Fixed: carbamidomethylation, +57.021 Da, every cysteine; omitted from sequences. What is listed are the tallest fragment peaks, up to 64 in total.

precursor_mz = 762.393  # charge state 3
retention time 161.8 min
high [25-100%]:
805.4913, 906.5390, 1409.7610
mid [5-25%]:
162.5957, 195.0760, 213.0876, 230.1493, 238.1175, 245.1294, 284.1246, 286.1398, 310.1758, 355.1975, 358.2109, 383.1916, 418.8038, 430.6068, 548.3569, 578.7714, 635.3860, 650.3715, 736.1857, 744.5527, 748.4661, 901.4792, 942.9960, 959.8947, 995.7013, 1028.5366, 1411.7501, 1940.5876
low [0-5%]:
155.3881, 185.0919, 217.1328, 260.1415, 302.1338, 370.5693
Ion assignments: 548.3569 = y4; 635.3860 = y5 +S; 748.4661 = y6 +L; 805.4913 = y7 +G; 906.5390 = y8 +T; 1409.7610 = y12; 942.9960 = y16++; 302.1338 = b3 +ETA; 213.0876 = b2-H2O; 284.1246 = b3-H2O; 383.1916 = b4-H2O; 217.1328 = int(PF-CO); 230.1493 = int(TK); 245.1294 = int(PF); 286.1398 = int(AVD)
Ranking:
- ETAVDMTKPFMQTGLSFILR (0.90)
Mods: none
Intensity explained: 64%
Bonds covered: 8 of 19

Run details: The sample material stems from Carassius carassius. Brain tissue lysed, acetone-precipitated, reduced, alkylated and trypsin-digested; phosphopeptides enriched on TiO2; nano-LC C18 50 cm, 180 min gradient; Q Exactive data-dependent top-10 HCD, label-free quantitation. Sample conditions: material: brain; extract: phosphopeptides (TiO2 enrichment). Protein cleavage by trypsin. Instrument of acquisition: Q Exactive.